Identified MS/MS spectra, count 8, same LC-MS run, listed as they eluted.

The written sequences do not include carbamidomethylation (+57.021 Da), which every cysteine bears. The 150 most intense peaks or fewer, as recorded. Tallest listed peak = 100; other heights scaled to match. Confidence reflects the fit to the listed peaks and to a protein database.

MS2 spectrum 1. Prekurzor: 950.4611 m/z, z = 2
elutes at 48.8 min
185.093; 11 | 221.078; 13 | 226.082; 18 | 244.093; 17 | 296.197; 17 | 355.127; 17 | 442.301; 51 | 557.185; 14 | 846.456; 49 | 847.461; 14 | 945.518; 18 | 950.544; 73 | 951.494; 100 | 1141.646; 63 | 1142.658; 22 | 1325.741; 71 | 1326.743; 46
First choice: ENEDSPSPVVSSTEPVVK 90%
Modifications: none
Theoretical neutral mass: 1898.9109 Da
Bonds covered: 6 of 17
Identified fragments: 185.093 int. SP, 226.082 b2-18, 244.093 b2, 296.197 int. PVV, 355.127 b3-18, 442.301 y4, 557.185 b5-18, 846.456 y8, 847.461 y8 13C, 945.518 y9, 1141.646 y11, 1142.658 y11 13C, 1325.741 y13, 1326.743 y13 13C

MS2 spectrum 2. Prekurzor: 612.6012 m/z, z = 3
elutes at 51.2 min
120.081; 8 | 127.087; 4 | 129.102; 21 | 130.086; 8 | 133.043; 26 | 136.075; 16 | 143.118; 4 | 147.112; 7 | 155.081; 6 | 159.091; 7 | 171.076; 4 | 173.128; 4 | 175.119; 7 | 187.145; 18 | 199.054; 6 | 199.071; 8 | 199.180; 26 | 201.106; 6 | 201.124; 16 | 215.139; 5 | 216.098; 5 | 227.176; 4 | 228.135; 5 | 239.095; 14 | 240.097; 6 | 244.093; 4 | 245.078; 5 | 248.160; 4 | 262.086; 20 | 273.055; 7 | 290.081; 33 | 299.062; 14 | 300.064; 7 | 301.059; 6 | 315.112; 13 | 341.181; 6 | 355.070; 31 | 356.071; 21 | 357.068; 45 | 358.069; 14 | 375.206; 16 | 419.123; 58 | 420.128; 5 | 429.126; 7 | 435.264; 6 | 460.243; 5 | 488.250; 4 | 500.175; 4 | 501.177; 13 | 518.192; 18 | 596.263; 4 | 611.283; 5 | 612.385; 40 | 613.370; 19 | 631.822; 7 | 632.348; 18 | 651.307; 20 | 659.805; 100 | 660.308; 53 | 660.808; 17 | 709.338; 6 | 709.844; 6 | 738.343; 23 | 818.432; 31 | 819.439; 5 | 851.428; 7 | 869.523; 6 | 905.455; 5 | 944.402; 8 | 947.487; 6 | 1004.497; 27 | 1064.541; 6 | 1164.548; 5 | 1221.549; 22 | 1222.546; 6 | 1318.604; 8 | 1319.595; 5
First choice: CEEVPGCGEWTRPMK 99%
Modifications: only the fixed ones
Theoretical neutral mass: 1834.7801 Da
Bonds covered: 10 of 14
Identified fragments: 127.087 int. PG-28, 129.102 y1-18, 130.086 y1-17, 133.043 a1, 147.112 y1, 155.081 int. PG, 159.091 immonium W, 262.086 a2, 290.081 b2, 315.112 int. PGC, 375.206 y3, 419.123 b3, 420.128 b3 13C, 500.175 b4-18, 501.177 int. PGCGE, 518.192 b4, 632.348 y5, 659.805 y11^2+, 660.308 y11^2+ 13C, 660.808 y11^2+ 13C2, 709.338 y12^2+, 709.844 y12^2+ 13C, 818.432 y6, 819.439 y6 13C, 947.487 y7, 1004.497 y8, 1221.549 y10, 1222.546 y10 13C, 1318.604 y11

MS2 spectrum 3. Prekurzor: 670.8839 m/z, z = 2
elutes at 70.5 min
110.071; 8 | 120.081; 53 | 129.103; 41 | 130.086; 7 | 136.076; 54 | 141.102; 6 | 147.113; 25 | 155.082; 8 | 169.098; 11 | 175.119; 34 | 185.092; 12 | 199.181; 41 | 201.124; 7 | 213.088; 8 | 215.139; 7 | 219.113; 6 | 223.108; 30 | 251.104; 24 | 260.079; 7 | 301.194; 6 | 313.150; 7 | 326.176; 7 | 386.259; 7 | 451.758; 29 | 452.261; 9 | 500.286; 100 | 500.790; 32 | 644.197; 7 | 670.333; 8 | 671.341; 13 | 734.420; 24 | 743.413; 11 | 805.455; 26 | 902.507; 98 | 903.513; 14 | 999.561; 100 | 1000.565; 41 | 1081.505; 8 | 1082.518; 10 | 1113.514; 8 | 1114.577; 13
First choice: ILDPPASYVPIR 99%
Modifications: none
Theoretical neutral mass: 1339.7500 Da
Bonds covered: 6 of 11
Identified fragments: 136.076 immonium Y, 141.102 int. PA-28, 169.098 int. PA, 175.119 y1, 185.092 int. DP-28, 199.181 a2, 213.088 int. DP, 223.108 int. SY-28, 251.104 int. SY, 451.758 y8^2+, 452.261 y8^2+ 13C, 500.286 y9^2+, 500.790 y9^2+ 13C, 734.420 y6, 805.455 y7, 902.507 y8, 903.513 y8 13C, 999.561 y9, 1000.565 y9 13C, 1114.577 y10

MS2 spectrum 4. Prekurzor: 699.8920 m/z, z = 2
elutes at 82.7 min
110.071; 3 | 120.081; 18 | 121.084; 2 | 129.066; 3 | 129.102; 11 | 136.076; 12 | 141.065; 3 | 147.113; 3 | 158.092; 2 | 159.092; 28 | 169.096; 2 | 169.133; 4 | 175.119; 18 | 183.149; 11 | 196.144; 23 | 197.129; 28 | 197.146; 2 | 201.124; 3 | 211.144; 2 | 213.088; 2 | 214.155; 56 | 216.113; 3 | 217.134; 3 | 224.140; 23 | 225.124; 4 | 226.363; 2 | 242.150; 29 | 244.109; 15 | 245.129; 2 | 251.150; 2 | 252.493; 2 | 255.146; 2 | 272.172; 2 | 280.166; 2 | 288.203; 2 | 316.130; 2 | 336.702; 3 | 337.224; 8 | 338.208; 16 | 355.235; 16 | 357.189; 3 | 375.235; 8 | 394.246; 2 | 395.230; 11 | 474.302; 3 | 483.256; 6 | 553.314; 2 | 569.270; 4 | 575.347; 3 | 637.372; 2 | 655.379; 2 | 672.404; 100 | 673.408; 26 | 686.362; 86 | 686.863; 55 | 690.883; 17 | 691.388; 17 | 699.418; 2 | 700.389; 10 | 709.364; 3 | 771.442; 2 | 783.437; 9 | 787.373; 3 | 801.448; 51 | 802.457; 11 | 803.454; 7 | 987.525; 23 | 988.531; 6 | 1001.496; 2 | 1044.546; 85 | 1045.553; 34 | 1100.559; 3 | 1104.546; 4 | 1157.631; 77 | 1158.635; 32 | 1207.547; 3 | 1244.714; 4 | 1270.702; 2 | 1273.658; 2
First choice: QLLGWEPTVSLR 99%
Modifications: none
Theoretical neutral mass: 1397.7667 Da
Bonds covered: 10 of 11
Identified fragments: 158.092 y1-17, 159.092 immonium W, 175.119 y1, 201.124 int. TV, 214.155 a2, 216.113 int. GW-28, 224.140 b2-18, 225.124 b2-17, 242.150 b2, 244.109 int. GW, 288.203 y2, 316.130 int. WE, 336.702 y6^2+, 337.224 b3-18, 338.208 b3-17, 355.235 b3, 357.189 int. LGW, 375.235 y3, 394.246 b4-18, 395.230 b4-17, 474.302 y4, 575.347 y5, 655.379 y6-17, 672.404 y6, 673.408 y6 13C, 690.883 parent-18^2+, 691.388 parent-18^2+ 13C, 709.364 b6-18, 783.437 y7-18, 801.448 y7, 802.457 y7 13C, 803.454 y7 13C2, 987.525 y8, 988.531 y8 13C, 1044.546 y9, 1045.553 y9 13C, 1157.631 y10, 1158.635 y10 13C

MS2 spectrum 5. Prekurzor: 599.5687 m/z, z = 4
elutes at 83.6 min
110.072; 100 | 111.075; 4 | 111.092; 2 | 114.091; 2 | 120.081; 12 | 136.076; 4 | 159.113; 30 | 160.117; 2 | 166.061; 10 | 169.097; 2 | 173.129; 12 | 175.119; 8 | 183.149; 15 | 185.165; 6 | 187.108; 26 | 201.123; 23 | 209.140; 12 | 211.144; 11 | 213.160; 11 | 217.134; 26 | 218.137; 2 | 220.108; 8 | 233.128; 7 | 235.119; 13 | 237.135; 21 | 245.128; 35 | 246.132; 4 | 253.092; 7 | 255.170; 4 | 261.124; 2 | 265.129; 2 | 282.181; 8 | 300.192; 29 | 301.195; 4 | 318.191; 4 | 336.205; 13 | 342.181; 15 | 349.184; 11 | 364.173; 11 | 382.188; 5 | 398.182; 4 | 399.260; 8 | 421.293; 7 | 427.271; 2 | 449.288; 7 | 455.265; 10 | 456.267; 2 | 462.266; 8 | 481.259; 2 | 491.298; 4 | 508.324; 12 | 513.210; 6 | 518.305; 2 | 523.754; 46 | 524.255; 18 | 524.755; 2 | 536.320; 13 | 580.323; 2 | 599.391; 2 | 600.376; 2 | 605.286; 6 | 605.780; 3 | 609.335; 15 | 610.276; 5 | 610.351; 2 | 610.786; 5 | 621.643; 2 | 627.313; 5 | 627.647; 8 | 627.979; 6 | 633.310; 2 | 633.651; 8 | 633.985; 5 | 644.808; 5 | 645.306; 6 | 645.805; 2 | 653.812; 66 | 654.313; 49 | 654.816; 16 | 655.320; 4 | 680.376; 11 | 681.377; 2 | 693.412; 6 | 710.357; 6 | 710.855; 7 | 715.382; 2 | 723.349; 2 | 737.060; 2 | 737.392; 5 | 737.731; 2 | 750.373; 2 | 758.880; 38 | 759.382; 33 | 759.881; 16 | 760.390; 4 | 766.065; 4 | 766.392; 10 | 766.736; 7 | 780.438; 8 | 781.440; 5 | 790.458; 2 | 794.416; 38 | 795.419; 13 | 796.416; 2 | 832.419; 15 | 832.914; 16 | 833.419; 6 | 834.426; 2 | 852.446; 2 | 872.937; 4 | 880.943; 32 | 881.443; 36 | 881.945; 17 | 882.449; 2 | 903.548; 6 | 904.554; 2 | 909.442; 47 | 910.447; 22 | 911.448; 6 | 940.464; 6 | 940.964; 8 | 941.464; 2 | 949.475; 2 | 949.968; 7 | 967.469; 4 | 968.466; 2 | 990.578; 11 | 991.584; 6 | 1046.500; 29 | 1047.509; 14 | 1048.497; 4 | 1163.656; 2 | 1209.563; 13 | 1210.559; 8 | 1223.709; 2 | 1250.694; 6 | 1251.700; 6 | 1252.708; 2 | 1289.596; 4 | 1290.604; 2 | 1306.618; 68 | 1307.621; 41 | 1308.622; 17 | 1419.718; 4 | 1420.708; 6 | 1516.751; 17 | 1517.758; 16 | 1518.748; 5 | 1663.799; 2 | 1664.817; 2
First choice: VSLVVHPFPLPYHDNAFISSR 99%
Modifications: none
Theoretical neutral mass: 2394.2485 Da
Bonds covered: 19 of 20
Identified fragments: 110.072 immonium H, 111.075 immonium H 13C, 120.081 immonium F, 136.076 immonium Y, 159.113 a2, 160.117 a2 13C, 169.097 b2-18, 173.129 int. SL-28, 175.119 y1, 183.149 int. PL-28, 185.165 int. LV-28, 187.108 b2, 201.123 int. SL, 209.140 int. VH-28, 211.144 int. PL, 213.160 int. LV, 217.134 int. PF-28, 218.137 int. PF-28 13C, 233.128 int. PY-28, 235.119 int. HP, 237.135 int. VH, 245.128 int. PF, 246.132 int. PF 13C, 253.092 int. HD, 261.124 int. PY, 282.181 b3-18, 300.192 b3, 301.195 b3 13C, 336.205 int. VVH, 342.181 int. PFP, 349.184 y3, 382.188 int. HPF, 398.182 int. PYH, 399.260 b4, 449.288 int. LVVH, 455.265 int. PFPL, 456.267 int. PFPL 13C, 462.266 y4, 481.259 int. VHPF, 513.210 int. PYHD, 523.754 y9^2+, 524.255 y9^2+ 13C, 524.755 y9^2+ 13C2, 536.320 b10-18^2+, 605.286 y10^2+, 609.335 y5, 633.310 y16^3+, 644.808 y11-18^2+, 645.306 y11-17^2+, 645.805 y11-17^2+ 13C, 653.812 y11^2+, 654.313 y11^2+ 13C, 654.816 y11^2+ 13C2, 655.320 y11^2+ 13C3, 680.376 y6, 681.377 y6 13C, 710.357 y12^2+, 710.855 y12^2+ 13C, 715.382 int. PFPLPY, 723.349 int. PLPYHD, 737.060 y19^3+, 737.392 y19^3+ 13C, 737.731 y19^3+ 13C2, 750.373 y13-17^2+, 758.880 y13^2+, 759.382 y13^2+ 13C, 759.881 y13^2+ 13C2, 760.390 y13^2+ 13C3, 766.065 y20^3+, 794.416 y7, 795.419 y7 13C, 796.416 y7 13C2, 832.419 y14^2+, 832.914 y14^2+ 13C, 833.419 y14^2+ 13C2, 880.943 y15^2+, 881.443 y15^2+ 13C, 881.945 y15^2+ 13C2, 882.449 y15^2+ 13C3, 909.442 y8, 910.447 y8 13C, 911.448 y8 13C2, 940.464 y16-18^2+, 940.964 y16-18^2+ 13C, 941.464 y16-18^2+ 13C2, 949.475 y16^2+, 1046.500 y9, 1047.509 y9 13C, 1209.563 y10, 1210.559 y10 13C, 1289.596 y11-17, 1290.604 y11-17 13C, 1306.618 y11, 1307.621 y11 13C, 1308.622 y11 13C2, 1516.751 y13, 1517.758 y13 13C, 1518.748 y13 13C2

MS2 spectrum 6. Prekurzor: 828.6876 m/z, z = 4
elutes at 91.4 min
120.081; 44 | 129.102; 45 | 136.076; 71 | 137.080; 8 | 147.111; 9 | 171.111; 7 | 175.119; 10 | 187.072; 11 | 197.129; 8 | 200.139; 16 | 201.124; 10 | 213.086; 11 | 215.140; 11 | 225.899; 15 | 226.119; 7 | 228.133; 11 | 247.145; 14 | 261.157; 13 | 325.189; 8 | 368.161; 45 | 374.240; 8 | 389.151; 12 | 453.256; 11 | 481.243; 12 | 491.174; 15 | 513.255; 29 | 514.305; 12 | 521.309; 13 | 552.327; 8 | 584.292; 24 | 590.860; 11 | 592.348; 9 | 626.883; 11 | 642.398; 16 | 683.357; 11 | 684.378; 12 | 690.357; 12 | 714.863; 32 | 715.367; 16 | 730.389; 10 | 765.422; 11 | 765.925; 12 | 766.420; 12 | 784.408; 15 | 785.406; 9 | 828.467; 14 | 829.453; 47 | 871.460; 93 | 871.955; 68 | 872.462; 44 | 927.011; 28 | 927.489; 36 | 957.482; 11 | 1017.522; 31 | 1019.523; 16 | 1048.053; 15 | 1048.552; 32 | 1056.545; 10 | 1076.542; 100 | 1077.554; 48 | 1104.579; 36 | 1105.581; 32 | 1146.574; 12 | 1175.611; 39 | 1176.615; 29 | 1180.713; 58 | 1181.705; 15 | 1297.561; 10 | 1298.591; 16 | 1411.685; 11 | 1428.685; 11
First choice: KSEEEIQLFLGNAGTAMRPLTAAVTVAGGHSR 90%
Modifications: none
Theoretical neutral mass: 3310.7092 Da
Bonds covered: 11 of 31
Identified fragments: 120.081 immonium F, 175.119 y1, 228.133 int. VAG, 513.255 y5, 584.292 y6, 683.357 y7, 730.389 b13^2+, 784.408 y8, 785.406 y8 13C, 927.011 y19^2+, 957.482 b8, 1017.522 b30^3+, 1019.523 y21^2+, 1048.053 y22^2+, 1048.552 y22^2+ 13C, 1104.579 b9, 1105.581 b9 13C

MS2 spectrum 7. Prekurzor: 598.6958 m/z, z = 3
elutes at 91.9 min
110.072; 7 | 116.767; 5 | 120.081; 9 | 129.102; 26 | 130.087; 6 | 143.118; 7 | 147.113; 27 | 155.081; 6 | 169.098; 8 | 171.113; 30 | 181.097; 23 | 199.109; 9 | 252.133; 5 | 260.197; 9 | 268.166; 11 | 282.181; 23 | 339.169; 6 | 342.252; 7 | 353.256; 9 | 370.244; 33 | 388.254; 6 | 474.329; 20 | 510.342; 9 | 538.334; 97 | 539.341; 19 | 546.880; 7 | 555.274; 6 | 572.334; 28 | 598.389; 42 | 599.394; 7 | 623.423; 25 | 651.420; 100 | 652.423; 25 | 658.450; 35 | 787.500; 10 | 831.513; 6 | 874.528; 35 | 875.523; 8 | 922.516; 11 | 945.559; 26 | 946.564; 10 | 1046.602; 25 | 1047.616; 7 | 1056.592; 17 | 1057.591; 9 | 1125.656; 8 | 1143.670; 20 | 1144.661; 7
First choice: KGAIPALPTASEALTLLK 99%
Modifications: none
Theoretical neutral mass: 1793.0662 Da
Bonds covered: 11 of 17
Identified fragments: 120.081 b3-18^2+, 129.102 y1-18, 130.087 y1-17, 147.113 y1, 169.098 b2-17, 171.113 int. PT-28, 181.097 int. PT-18, 199.109 int. PT, 260.197 y2, 282.181 int. AIP, 342.252 a4, 370.244 b4, 474.329 y4, 510.342 a6, 538.334 b6, 539.341 b6 13C, 572.334 y11^2+, 623.423 a7, 651.420 b7, 652.423 b7 13C, 658.450 y6, 787.500 y7, 831.513 b9-18, 874.528 y8, 945.559 y9, 946.564 y9 13C, 1046.602 y10, 1125.656 y11-18, 1143.670 y11

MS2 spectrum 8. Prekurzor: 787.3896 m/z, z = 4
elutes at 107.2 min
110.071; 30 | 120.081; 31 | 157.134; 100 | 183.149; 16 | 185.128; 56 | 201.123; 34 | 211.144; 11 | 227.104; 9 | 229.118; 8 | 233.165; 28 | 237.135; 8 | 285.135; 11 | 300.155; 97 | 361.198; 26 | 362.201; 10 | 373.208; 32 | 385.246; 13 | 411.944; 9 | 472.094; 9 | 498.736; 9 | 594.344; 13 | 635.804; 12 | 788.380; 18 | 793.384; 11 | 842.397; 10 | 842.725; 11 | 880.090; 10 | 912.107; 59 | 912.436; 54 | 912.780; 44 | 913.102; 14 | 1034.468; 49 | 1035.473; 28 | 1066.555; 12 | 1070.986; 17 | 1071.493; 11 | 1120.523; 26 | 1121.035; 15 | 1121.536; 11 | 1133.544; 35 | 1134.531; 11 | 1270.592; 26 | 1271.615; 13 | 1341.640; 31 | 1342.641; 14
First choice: ALDIPIFHVNGDDVEAVAHVCELAAEWR 90%
Modifications: only the fixed ones
Theoretical neutral mass: 3145.5291 Da
Bonds covered: 11 of 27
Identified fragments: 110.071 immonium H, 120.081 immonium F, 157.134 a2, 183.149 int. IP-28, 185.128 b2, 201.123 int. LD-28, 211.144 int. IP, 229.118 int. LD, 237.135 int. HV, 285.135 int. FH, 300.155 b3, 361.198 y2, 362.201 y2 13C, 373.208 y6^2+, 594.344 int. PIFHV, 635.804 y10^2+, 912.107 y24^3+, 912.436 y24^3+ 13C, 1034.468 y8, 1035.473 y8 13C, 1070.986 y19^2+, 1071.493 y19^2+ 13C, 1120.523 y20^2+, 1133.544 y9, 1270.592 y10, 1341.640 y11, 1342.641 y11 13C

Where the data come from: The sample was obtained from Solanum lycopersicum. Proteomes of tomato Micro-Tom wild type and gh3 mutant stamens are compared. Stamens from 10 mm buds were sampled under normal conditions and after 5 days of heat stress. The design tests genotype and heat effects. Stamens ground, lysed in SDT buffer, FASP tryptic digestion, nano-UPLC coupled to Q Exactive Plus orbitrap mass spectrometer. Recorded for this sample: strain: Micro-Tom; material: stamens from 10 mm floral buds. The enzyme used for digestion was trypsin.